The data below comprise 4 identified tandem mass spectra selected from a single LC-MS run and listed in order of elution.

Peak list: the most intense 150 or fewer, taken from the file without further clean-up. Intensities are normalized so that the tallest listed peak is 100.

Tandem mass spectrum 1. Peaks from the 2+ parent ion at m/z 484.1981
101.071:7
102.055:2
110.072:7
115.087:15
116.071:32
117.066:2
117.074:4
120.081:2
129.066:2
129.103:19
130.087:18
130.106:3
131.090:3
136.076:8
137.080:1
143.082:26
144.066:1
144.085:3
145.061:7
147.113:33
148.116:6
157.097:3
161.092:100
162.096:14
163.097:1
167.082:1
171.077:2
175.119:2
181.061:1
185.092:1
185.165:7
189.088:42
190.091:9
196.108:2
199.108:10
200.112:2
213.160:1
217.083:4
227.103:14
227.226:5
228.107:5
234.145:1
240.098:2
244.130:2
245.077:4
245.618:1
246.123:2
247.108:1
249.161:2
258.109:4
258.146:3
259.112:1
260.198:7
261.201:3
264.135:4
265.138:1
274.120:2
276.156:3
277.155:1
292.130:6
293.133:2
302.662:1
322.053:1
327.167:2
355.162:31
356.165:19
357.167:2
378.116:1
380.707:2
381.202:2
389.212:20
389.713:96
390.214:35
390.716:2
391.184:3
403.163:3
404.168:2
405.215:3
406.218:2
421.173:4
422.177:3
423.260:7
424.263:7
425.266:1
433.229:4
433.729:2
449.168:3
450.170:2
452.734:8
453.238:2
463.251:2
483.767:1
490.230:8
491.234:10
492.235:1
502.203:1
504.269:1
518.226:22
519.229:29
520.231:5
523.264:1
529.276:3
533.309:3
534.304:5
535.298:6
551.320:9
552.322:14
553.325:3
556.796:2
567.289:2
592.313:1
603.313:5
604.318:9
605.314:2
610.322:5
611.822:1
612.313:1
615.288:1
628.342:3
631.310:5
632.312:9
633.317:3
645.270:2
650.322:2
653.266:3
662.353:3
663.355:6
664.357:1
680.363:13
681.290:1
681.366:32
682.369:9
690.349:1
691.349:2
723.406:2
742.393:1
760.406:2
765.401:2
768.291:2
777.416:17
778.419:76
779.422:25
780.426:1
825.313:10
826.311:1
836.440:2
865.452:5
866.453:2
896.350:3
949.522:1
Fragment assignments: 147.11 y1, 276.16 y2, 391.18 y3, 504.27 y4, 653.27 y5, 768.29 y6, 825.31 y7, 896.35 y8, 143.08 b2, 129.10 y1-H2O, 130.09 y1-NH3, 258.15 y2-H2O, 115.09 a2, 102.06 immonium E, 130.11 y1-H2O iso1, 131.09 y1-NH3 iso1, 144.09 b2 iso1, 148.12 y1 iso1, 826.31 y7 iso1
Best match: AAGDC[+45.9877]LDEK (0.90)
Another precursor seems to contribute: VIQYLAHVASSHK/3 at m/z 484.94, with 213.16 b2, 529.28 y5, 628.34 y6, 765.40 y7, 836.44 y8, 949.52 y9

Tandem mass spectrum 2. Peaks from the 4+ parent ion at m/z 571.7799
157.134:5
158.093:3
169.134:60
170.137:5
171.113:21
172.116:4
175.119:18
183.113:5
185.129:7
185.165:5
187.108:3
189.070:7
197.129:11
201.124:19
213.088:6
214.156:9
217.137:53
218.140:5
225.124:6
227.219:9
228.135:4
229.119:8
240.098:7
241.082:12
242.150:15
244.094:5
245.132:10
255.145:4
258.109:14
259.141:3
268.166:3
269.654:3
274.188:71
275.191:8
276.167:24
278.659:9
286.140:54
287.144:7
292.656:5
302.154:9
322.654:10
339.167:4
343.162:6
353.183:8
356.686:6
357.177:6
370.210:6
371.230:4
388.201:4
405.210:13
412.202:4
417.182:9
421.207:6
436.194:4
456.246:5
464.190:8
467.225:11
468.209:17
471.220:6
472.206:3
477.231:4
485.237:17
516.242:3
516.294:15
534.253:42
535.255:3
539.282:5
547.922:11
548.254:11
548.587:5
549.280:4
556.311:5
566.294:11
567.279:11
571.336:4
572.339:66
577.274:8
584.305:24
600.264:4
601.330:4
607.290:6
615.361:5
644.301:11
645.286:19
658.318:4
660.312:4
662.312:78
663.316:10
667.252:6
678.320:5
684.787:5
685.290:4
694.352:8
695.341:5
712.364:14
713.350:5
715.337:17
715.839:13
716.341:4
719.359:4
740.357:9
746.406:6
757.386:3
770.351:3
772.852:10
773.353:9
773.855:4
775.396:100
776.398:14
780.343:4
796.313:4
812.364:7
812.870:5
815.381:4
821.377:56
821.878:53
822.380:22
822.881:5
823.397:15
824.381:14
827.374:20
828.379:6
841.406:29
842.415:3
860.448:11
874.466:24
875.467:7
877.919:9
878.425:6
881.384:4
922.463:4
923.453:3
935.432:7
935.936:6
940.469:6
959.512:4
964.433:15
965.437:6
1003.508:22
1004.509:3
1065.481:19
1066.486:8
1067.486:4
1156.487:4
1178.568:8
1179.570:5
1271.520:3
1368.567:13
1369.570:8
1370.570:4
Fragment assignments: 175.12 y1, 274.19 y2, 607.29 y5, 770.35 y6, 827.37 y7, 964.43 y8, 1065.48 y9, 1178.57 y10, 658.32 y11²⁺, 715.34 y13²⁺, 477.23 y13³⁺, 772.85 y14²⁺, 821.38 y15²⁺, 547.92 y15³⁺, 877.92 y16²⁺, 935.43 y17²⁺, 245.13 b2, 302.15 b3, 158.09 y1-NH3, 678.32 y12-NH3²⁺, 217.14 a2, 567.28 p-H2O⁴⁺, 286.14 int. GLD, 417.18 int. MGLD, 464.19 int. PDGGH, 577.27 int. PDGGHL, 218.14 a2 iso1, 275.19 y2 iso1, 287.14 int. GLD iso1, 548.25 y15³⁺ iso1, 548.59 y15³⁺ iso2, 715.84 y13²⁺ iso1, 716.34 y13²⁺ iso2, 773.35 y14²⁺ iso1, 773.86 y14²⁺ iso2, 821.88 y15²⁺ iso1, 822.38 y15²⁺ iso2, 822.88 y15²⁺ iso3, 828.38 y7 iso1, 878.43 y16²⁺ iso1, 935.94 y17²⁺ iso1, 965.44 y8 iso1, 1066.49 y9 iso1, 1067.49 y9 iso2, 1179.57 y10 iso1
Best match: IMGLDLPDGGHLTHGYMSDVR (0.99)
Elemental formula: C98H154N28O31S2; Precursor error: +5.6 ppm; Cleavages seen: 16 of 20; Residues whose order the peaks leave open: I1-M2, M17-D19

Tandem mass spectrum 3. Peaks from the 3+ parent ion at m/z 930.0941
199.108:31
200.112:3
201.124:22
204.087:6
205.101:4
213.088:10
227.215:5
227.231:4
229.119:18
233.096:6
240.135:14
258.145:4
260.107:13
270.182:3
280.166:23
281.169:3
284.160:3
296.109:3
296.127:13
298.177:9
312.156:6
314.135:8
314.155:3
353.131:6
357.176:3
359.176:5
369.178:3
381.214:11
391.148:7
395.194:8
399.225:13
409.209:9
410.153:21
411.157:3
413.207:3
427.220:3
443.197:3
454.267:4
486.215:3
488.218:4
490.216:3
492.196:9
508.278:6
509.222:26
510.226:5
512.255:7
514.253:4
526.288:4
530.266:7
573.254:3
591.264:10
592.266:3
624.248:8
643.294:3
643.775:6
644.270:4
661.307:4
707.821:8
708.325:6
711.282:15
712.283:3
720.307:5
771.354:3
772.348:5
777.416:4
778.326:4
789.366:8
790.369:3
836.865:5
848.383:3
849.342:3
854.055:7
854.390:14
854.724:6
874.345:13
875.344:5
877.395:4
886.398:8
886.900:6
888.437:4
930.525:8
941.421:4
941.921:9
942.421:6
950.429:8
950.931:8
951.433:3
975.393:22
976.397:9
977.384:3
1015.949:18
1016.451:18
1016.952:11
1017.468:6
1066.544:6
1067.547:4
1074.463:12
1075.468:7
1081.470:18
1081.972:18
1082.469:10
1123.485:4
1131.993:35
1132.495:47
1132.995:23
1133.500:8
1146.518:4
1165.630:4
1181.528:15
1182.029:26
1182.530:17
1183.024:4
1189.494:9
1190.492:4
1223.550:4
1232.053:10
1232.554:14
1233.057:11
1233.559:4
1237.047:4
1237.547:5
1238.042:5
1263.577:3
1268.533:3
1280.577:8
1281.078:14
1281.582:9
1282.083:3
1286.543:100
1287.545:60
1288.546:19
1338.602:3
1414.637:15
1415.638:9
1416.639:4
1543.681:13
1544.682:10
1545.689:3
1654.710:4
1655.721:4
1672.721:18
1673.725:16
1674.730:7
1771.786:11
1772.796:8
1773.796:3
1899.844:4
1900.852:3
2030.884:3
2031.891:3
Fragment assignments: 296.11 y2, 353.13 y3, 410.15 y4, 509.22 y5, 624.25 y6, 711.28 y7, 874.35 y8, 975.39 y9, 1074.46 y10, 1189.49 y11, 1286.54 y12, 643.78 y12²⁺, 1414.64 y13, 707.82 y13²⁺, 1543.68 y14, 772.35 y14²⁺, 1672.72 y15, 836.87 y15²⁺, 1771.79 y16, 886.40 y16²⁺, 1899.84 y17, 950.43 y17²⁺, 2030.88 y18, 1015.95 y18²⁺, 1081.47 y19²⁺, 1131.99 y20²⁺, 1181.53 y21²⁺, 1232.05 y22²⁺, 1280.58 y23²⁺, 854.06 y23³⁺, 229.12 b2, 427.22 b4, 526.29 b5, 1017.47 b9, 492.20 y5-NH3, 1268.53 y12-H2O, 1654.71 y15-H2O, 877.40 y16-H2O²⁺, 941.42 y17-H2O²⁺, 941.92 y17-NH3²⁺, 1123.49 y20-NH3²⁺, 409.21 b4-H2O, 508.28 b5-H2O, 201.12 a2, 298.18 a3, 399.23 a4, 199.11 int. PT, 205.10 int. TM-CO, 213.09 int. DP, 233.10 int. TM, 240.14 int. EK-H2O, 258.15 int. EK, 260.11 int. MQ, 296.13 int. DPT-H2O, 312.16 int. PDV, 314.14 int. DPT, 357.18 int. QVE, 359.18 int. MQV, 391.15 int. MMQ, 413.21 int. DPTV, 488.22 int. MQVE, 490.22 int. MMQV, 530.27 int. PTVTM, 661.31 int. PTVTMM, 200.11 int. PT iso1, 411.16 y4 iso1, 510.23 y5 iso1, 708.33 y13²⁺ iso1, 712.28 y7 iso1, 854.39 y23³⁺ iso1, 854.72 y23³⁺ iso2, 875.34 y8 iso1, 886.90 y16²⁺ iso1, 942.42 y17-NH3²⁺ iso1, 950.93 y17²⁺ iso1, 951.43 y17²⁺ iso2, 976.40 y9 iso1, 1016.45 y18²⁺ iso1, 1016.95 y18²⁺ iso2, 1075.47 y10 iso1, 1081.97 y19²⁺ iso1, 1082.47 y19²⁺ iso2, 1132.50 y20²⁺ iso1, 1133.00 y20²⁺ iso2, 1133.50 y20²⁺ iso3, 1182.03 y21²⁺ iso1, 1182.53 y21²⁺ iso2, 1183.02 y21²⁺ iso3, 1190.49 y11 iso1, 1232.55 y22²⁺ iso1, 1233.06 y22²⁺ iso2, 1233.56 y22²⁺ iso3, 1281.08 y23²⁺ iso1, 1281.58 y23²⁺ iso2, 1282.08 y23²⁺ iso3, 1287.55 y12 iso1, 1288.55 y12 iso2, 1415.64 y13 iso1, 1416.64 y13 iso2, 1544.68 y14 iso1, 1545.69 y14 iso2, 1655.72 y15-H2O iso1, 1673.73 y15 iso1, 1674.73 y15 iso2, 1772.80 y16 iso1, 1773.80 y16 iso2, 1900.85 y17 iso1, 2031.89 y18 iso1
Best match: IDPTVTMMQVEEKPDVTYSDVGGC[+45.9877]K (0.90)

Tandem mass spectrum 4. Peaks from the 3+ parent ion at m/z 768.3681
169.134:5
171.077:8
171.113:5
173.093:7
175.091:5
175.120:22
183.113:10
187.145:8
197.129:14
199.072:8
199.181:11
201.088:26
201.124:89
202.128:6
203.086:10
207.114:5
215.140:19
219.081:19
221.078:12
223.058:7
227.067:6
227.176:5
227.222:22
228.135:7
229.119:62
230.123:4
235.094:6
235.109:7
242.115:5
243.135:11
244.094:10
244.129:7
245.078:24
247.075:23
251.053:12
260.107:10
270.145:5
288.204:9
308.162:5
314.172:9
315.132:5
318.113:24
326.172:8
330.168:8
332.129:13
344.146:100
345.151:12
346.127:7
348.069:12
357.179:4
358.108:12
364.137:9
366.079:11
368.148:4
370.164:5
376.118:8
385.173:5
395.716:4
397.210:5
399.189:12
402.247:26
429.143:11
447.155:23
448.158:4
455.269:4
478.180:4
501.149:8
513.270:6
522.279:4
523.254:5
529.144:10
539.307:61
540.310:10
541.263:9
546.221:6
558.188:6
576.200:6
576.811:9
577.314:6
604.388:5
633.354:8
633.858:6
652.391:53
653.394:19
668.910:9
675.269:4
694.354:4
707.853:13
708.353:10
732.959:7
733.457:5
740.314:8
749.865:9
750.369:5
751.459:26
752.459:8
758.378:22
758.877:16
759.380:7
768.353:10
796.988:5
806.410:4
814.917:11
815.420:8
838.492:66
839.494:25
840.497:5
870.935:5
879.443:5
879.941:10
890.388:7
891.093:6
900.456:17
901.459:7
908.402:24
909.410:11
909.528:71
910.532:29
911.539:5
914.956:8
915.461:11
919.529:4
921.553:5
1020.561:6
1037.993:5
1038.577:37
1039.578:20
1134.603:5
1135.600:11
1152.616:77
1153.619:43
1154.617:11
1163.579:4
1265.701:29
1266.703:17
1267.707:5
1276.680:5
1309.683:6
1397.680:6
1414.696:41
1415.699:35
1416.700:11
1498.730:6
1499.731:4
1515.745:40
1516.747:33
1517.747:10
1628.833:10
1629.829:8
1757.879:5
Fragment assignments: 175.12 y1, 288.20 y2, 402.25 y3, 539.31 y4, 652.39 y5, 751.46 y6, 838.49 y7, 909.53 y8, 455.27 y8²⁺, 1038.58 y9, 1152.62 y10, 576.81 y10²⁺, 1265.70 y11, 633.35 y11²⁺, 1414.70 y12, 707.85 y12²⁺, 1515.75 y13, 758.38 y13²⁺, 1628.83 y14, 814.92 y14²⁺, 1757.88 y15, 879.44 y15²⁺, 914.96 y16²⁺, 1037.99 y18²⁺, 229.12 b2, 344.15 b3, 546.22 b5, 675.27 b6, 522.28 y4-NH3, 1020.56 y9-H2O, 1134.60 y10-H2O, 1397.68 y12-NH3, 1498.73 y13-NH3, 749.87 y13-NH3²⁺, 806.41 y14-NH3²⁺, 201.12 a2, 173.09 int. AE-CO, 175.09 int. MA-CO, 187.15 int. LT-CO, 197.13 int. LT-H2O, 201.09 int. AE, 203.09 int. MA, 215.14 int. LT, 219.08 int. DM-CO, 223.06 int. TC[+45.9877]-CO, 227.07 int. ED-H2O, 228.14 int. LN, 243.14 int. EL, 244.09 int. NE, 245.08 int. ED, 247.08 int. DM, 251.05 int. TC[+45.9877], 314.17 int. AEL, 315.13 int. NEA, 318.11 int. DMA, 332.13 int. MAE, 346.13 int. LTC[+45.9877]-H2O, 357.18 int. LNE, 358.11 int. EDM-H2O, 364.14 int. LTC[+45.9877], 376.12 int. EDM, 447.16 int. EDMA, 478.18 int. TC[+45.9877]LN, 202.13 a2 iso1, 230.12 b2 iso1, 345.15 b3 iso1, 448.16 int. EDMA iso1, 540.31 y4 iso1, 577.31 y10²⁺ iso1, 633.86 y11²⁺ iso1, 653.39 y5 iso1, 708.35 y12²⁺ iso1, 750.37 y13-NH3²⁺ iso1, 752.46 y6 iso1, 758.88 y13²⁺ iso1, 759.38 y13²⁺ iso2, 815.42 y14²⁺ iso1, 839.49 y7 iso1, 840.50 y7 iso2, 879.94 y15²⁺ iso1, 910.53 y8 iso1, 911.54 y8 iso2, 915.46 y16²⁺ iso1, 1039.58 y9 iso1, 1153.62 y10 iso1, 1154.62 y10 iso2, 1266.70 y11 iso1, 1267.71 y11 iso2, 1415.70 y12 iso1, 1416.70 y12 iso2, 1499.73 y13-NH3 iso1, 1516.75 y13 iso1, 1517.75 y13 iso2, 1629.83 y14 iso1
Best match: VEDMAELTC[+45.9877]LNEASVLHNLR (0.90)

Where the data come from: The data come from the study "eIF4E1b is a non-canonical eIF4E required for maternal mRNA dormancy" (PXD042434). Sample source (organism): Danio rerio. Digestion enzyme: trypsin. The technique used to fragment the peptides was HCD.